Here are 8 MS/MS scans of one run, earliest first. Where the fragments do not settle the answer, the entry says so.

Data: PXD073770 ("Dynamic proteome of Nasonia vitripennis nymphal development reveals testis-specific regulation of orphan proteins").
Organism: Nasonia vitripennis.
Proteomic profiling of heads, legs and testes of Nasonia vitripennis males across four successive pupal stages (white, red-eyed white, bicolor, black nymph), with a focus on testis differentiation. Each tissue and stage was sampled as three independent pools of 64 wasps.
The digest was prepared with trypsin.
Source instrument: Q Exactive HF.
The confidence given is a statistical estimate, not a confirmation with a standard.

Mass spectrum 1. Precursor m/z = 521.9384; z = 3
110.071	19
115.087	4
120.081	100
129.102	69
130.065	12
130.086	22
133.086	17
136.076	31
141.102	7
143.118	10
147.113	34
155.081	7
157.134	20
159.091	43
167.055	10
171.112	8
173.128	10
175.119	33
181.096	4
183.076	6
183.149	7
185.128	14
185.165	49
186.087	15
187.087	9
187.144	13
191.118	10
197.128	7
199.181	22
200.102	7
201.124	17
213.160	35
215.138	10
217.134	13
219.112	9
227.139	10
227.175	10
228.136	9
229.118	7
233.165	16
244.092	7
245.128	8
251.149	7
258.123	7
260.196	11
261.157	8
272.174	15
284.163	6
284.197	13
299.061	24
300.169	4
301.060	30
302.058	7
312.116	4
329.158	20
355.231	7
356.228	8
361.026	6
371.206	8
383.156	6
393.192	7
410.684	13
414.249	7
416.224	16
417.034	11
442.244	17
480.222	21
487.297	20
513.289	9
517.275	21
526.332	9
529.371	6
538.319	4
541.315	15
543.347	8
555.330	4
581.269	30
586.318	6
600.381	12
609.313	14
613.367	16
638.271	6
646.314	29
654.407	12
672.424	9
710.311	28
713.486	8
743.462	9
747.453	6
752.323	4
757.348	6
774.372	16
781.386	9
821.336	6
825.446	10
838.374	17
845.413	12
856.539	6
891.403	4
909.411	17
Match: VLAAWLAQETSAM(ox)R isolated at M+1, 0.99
Cleavages seen: 11 of 13; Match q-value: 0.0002
What each peak is: 175.119 -> y1 +R | 393.192 -> y3 +AM(ox) | 480.222 -> y4 +S | 581.269 -> y5 +T | 710.311 -> y6 +E | 838.374 -> y7 +Q | 909.411 -> y8 +A | 213.160 -> b2 +VL | 284.197 -> b3 +A | 355.231 -> b4 +A | 541.315 -> b5 +W | 416.224 -> y4-CH4SO | 517.275 -> y5-CH4SO | 646.314 -> y6-CH4SO | 774.372 -> y7-CH4SO | 821.336 -> y7-NH3 | 410.684 -> y7-H2O++ | 845.413 -> y8-CH4SO | 891.403 -> y8-H2O | 185.165 -> a2 | 371.206 -> AWL internal | 442.244 -> LAAW internal | 159.091 -> immonium W

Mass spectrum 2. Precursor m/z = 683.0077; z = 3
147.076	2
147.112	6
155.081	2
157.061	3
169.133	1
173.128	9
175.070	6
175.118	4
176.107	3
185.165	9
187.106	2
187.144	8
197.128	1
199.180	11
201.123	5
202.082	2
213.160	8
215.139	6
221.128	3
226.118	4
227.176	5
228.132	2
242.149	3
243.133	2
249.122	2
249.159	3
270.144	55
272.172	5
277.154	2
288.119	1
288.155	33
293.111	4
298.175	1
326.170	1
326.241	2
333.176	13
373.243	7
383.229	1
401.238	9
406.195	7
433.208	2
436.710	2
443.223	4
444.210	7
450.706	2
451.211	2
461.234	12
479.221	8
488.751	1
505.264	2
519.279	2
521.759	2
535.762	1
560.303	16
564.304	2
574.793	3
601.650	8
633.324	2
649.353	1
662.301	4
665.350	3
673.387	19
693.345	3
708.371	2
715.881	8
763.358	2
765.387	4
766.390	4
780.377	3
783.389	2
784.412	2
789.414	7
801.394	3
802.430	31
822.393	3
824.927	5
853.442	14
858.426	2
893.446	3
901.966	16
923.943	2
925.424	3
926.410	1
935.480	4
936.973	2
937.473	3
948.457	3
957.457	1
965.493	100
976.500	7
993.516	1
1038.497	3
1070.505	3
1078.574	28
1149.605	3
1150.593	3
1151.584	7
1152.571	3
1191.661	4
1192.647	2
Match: RFGWDTHGLPVEFEIDK isolated at M+1, 0.65
What each peak is: 147.112 -> y1 +K | 326.170 -> y5++ | 780.377 -> y6 +E | 976.500 -> y8 +PV | 488.751 -> y8++ | 662.301 -> b5 | 763.358 -> b6 +T | 450.706 -> b7++ +H | 479.221 -> b8++ +G | 1070.505 -> b9 +L | 535.762 -> b9++ | 633.324 -> y5-H2O | 451.211 -> b7++ isotope

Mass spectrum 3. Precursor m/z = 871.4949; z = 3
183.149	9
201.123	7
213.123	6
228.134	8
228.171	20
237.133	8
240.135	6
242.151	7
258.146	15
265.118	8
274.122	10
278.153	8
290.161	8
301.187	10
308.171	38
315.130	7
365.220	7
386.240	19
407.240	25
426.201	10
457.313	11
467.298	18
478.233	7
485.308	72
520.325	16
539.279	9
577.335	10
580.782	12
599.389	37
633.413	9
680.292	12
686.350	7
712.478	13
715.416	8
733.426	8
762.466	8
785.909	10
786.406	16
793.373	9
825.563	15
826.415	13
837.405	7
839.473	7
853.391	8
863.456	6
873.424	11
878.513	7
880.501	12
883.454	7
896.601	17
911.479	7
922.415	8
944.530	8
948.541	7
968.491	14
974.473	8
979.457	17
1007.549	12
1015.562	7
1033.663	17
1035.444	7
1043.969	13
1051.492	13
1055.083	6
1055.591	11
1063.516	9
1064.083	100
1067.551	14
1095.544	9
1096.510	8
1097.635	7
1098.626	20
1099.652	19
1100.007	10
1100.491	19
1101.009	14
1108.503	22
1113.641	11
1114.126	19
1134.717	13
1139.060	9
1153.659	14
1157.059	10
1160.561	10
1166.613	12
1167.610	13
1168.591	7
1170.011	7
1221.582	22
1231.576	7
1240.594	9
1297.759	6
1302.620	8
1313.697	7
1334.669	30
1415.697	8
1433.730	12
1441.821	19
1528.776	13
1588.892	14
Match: SAVKVPAAGELFGSYTHALLPTLLR isolated at M+1, 0.99
Cleavages seen: 15 of 24; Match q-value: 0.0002; Species: Nasonia vitripennis
What each peak is: 599.389 -> y5 | 712.478 -> y6 +L | 825.563 -> y7 +L | 896.601 -> y8 +A | 1033.663 -> y9 +H | 1134.717 -> y10 +T | 1297.759 -> y11 +Y | 1441.821 -> y13 +GS | 1588.892 -> y14 +F | 944.530 -> y17++ +GEL | 1015.562 -> y19++ +AA | 1064.083 -> y20++ +P | 1113.641 -> y21++ +V | 258.146 -> b3 +SAV | 386.240 -> b4 +K | 485.308 -> b5 +V | 1055.591 -> b21++ | 1055.083 -> y20-H2O++ | 240.135 -> b3-H2O | 467.298 -> b5-H2O | 1153.659 -> b23-H2O++ | 457.313 -> a5 | 426.201 -> PAAGE internal

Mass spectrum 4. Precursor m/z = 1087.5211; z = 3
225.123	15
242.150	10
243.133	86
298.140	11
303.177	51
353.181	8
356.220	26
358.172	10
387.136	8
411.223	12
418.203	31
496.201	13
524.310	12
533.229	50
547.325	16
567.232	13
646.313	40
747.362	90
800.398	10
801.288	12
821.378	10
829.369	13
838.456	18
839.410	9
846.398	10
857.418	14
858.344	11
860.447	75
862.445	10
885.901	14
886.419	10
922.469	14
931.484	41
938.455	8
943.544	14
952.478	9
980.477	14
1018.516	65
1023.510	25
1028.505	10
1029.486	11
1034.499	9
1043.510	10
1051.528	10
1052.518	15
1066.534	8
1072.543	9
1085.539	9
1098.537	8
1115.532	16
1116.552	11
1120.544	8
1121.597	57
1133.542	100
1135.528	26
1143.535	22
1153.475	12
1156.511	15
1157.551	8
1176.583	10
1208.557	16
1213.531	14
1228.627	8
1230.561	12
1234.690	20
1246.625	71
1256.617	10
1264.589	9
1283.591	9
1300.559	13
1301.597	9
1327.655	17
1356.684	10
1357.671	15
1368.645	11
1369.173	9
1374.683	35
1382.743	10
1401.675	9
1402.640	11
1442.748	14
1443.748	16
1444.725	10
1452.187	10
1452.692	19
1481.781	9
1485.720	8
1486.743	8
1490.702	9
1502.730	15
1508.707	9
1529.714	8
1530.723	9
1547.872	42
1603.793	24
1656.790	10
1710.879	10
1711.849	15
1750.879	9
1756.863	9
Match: ELIPAPDDASM(ox)GPPTFTQQLDSALTIDDGAR isolated at M+2, 0.95
Cleavages seen: 19 of 30; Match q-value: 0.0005
What each peak is: 303.177 -> y3 +GAR | 418.203 -> y4 +D | 533.229 -> y5 +D | 646.313 -> y6 +I | 747.362 -> y7 +T | 860.447 -> y8 +L | 931.484 -> y9 +A | 1018.516 -> y10 +S | 1133.542 -> y11 +D | 1246.625 -> y12 +L | 1374.683 -> y13 +Q | 1502.730 -> y14 +Q | 1603.793 -> y15 +T | 1023.510 -> y19++ | 243.133 -> b2 +EL | 356.220 -> b3 +I | 524.310 -> b5 +PA | 1156.511 -> b11 | 1213.531 -> b12 +G | 1508.707 -> b15 +PPT | 1115.532 -> y11-H2O | 1228.627 -> y12-H2O | 1356.684 -> y13-H2O | 1357.671 -> y13-NH3 | 1485.720 -> y14-NH3 | 1043.510 -> y20-NH3++ | 225.123 -> b2-H2O | 242.150 -> QL internal | 353.181 -> GPPT internal | 358.172 -> TQQ internal | 496.201 -> PAPDD internal

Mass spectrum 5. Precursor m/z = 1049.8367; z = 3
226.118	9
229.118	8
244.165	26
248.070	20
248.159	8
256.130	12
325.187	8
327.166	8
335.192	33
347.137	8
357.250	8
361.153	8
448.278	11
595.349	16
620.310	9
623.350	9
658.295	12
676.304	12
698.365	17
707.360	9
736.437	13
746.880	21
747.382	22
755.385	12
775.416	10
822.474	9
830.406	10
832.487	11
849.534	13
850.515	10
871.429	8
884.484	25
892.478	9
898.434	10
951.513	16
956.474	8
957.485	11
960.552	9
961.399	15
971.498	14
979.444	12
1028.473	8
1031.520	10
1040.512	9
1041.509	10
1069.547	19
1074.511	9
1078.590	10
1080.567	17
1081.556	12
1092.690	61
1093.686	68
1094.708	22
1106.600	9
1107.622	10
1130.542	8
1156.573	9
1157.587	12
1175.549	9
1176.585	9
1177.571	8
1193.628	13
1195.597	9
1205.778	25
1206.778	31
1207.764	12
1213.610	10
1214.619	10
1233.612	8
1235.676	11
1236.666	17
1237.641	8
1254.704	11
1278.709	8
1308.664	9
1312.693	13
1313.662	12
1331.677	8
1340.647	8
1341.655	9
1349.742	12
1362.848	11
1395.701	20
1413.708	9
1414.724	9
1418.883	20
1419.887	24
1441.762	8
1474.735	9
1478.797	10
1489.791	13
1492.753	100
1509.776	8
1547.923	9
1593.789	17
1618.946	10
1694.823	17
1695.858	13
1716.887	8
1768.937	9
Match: SC(cam)VDTLMTAITMQTTPSDLEENLFISTK isolated at M+1, 0.95
Cleavages seen: 16 of 27; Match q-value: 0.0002
What each peak is: 248.159 -> y2 +TK | 335.192 -> y3 +S | 448.278 -> y4 +I | 595.349 -> y5 +F | 822.474 -> y7 +NL | 951.513 -> y8 +E | 1080.567 -> y9 +E | 1193.628 -> y10 +L | 1308.664 -> y11 +D | 1395.701 -> y12 +S | 698.365 -> y12++ | 1492.753 -> y13 +P | 746.880 -> y13++ | 1593.789 -> y14 +T | 1694.823 -> y15 +T | 248.070 -> b2 +SC(cam) | 347.137 -> b3 +V | 676.304 -> b6 +DTL | 1474.735 -> y13-H2O | 658.295 -> b6-H2O | 961.399 -> b9-H2O | 1074.511 -> b10-H2O | 1175.549 -> b11-H2O | 361.153 -> TMQ internal | 747.382 -> y13++ isotope

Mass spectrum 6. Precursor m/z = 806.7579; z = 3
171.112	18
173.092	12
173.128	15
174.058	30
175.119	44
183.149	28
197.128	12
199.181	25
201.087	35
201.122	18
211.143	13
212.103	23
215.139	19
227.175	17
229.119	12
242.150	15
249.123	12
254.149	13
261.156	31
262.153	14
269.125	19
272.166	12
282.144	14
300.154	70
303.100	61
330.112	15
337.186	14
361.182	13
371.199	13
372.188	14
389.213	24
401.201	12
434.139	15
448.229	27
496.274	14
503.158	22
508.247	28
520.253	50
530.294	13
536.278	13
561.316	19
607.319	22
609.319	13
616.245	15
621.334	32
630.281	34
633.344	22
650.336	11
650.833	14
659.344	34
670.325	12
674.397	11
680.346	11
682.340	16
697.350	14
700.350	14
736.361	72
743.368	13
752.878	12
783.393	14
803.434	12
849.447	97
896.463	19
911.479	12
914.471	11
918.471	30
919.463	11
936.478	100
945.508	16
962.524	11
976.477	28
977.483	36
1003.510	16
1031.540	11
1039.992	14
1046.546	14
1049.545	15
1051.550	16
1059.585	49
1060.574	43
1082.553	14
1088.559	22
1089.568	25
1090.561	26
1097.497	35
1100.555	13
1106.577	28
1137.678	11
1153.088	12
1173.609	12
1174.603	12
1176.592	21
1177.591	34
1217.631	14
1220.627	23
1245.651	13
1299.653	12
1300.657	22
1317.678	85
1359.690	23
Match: EAVITEGLTWPNGLSIDLFADR isolated at M+1, 0.99
Cleavages seen: 13 of 21; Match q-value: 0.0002
What each peak is: 175.119 -> y1 +R | 361.182 -> y3 +AD | 508.247 -> y4 +F | 621.334 -> y5 +L | 736.361 -> y6 +D | 849.447 -> y7 +I | 936.478 -> y8 +S | 1106.577 -> y10 +GL | 1220.627 -> y11 +N | 1317.678 -> y12 +P | 659.344 -> y12++ | 201.087 -> b2 +EA | 300.154 -> b3 +V | 700.350 -> b7 | 1100.555 -> b10 +LTW | 918.471 -> y8-H2O | 1300.657 -> y12-NH3 | 650.336 -> y12-H2O++ | 650.833 -> y12-NH3++ | 282.144 -> b3-H2O | 496.274 -> b5-H2O | 682.340 -> b7-H2O | 896.463 -> b9-H2O | 1082.553 -> b10-H2O | 173.092 -> a2 | 171.112 -> AV internal | 173.128 -> LS-CO internal | 197.128 -> IT-H2O internal | 201.122 -> LS internal | 212.103 -> PN internal | 215.139 -> IT internal | 229.119 -> ID internal | 269.125 -> PNG internal | 372.188 -> NGLS internal | 401.201 -> ITEG internal

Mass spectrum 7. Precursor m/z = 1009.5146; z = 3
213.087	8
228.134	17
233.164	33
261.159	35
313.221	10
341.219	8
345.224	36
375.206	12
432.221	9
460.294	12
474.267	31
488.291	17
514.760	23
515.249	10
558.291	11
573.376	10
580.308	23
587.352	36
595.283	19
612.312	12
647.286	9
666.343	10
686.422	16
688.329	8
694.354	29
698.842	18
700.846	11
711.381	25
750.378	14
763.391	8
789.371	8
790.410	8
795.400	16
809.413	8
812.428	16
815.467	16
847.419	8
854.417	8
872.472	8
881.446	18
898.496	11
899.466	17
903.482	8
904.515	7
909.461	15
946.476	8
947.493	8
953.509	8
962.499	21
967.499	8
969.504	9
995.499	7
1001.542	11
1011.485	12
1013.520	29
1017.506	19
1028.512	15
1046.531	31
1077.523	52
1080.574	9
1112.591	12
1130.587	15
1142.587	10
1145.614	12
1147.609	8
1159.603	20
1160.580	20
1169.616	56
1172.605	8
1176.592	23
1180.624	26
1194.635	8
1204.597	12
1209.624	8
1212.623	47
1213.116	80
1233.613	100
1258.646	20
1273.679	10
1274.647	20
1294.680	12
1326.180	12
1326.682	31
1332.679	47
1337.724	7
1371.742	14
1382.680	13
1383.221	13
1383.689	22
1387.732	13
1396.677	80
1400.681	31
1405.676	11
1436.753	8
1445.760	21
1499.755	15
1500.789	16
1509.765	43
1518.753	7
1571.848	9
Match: QQLNQVTSFIDGSVIYGVDM(ox)EVVE(me)GLR, 0.85
Precursor error: +5.1 ppm; Cleavages seen: 18 of 26; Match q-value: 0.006
What each peak is: 345.224 -> y3 +GLR | 488.291 -> y4 +E(me) | 587.352 -> y5 +V | 686.422 -> y6 +V | 815.467 -> y7 +E | 962.499 -> y8 +M(ox) | 1077.523 -> y9 +D | 1176.592 -> y10 +V | 1233.613 -> y11 +G | 1396.677 -> y12 +Y | 698.842 -> y12++ | 1509.765 -> y13 +I | 612.312 -> b5 | 711.381 -> b6 +V | 812.428 -> b7 +T | 899.466 -> b8 +S | 1046.531 -> b9 +F | 1159.603 -> b10 +I | 1274.647 -> b11 +D | 898.496 -> y8-CH4SO | 1112.591 -> y10-CH4SO | 1169.616 -> y11-CH4SO | 1332.679 -> y12-CH4SO | 1445.760 -> y13-CH4SO | 595.283 -> b5-NH3 | 694.354 -> b6-NH3 | 795.400 -> b7-NH3 | 881.446 -> b8-H2O | 1028.512 -> b9-H2O | 1142.587 -> b10-NH3 | 1400.681 -> b13-H2O | 1499.755 -> b14-H2O | 228.134 -> LN internal | 233.164 -> FI-CO internal | 261.159 -> FI internal

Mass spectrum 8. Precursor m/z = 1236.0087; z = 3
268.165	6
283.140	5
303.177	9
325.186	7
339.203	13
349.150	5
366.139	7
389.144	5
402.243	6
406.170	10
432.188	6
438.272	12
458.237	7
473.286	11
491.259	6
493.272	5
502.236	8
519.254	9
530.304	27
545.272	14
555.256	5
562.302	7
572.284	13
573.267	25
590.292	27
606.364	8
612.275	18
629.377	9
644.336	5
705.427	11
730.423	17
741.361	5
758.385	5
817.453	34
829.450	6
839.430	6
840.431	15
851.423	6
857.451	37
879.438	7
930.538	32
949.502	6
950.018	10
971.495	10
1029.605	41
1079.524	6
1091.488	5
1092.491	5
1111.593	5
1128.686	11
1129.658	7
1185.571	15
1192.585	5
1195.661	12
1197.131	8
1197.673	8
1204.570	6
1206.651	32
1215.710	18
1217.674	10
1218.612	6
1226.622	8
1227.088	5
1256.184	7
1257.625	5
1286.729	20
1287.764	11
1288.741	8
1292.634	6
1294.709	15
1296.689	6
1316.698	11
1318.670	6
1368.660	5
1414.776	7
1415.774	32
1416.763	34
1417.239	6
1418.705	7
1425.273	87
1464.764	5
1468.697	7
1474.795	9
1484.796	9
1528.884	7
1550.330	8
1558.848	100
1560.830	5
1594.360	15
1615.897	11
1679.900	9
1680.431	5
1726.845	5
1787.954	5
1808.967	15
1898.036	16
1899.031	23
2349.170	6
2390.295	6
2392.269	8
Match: unknown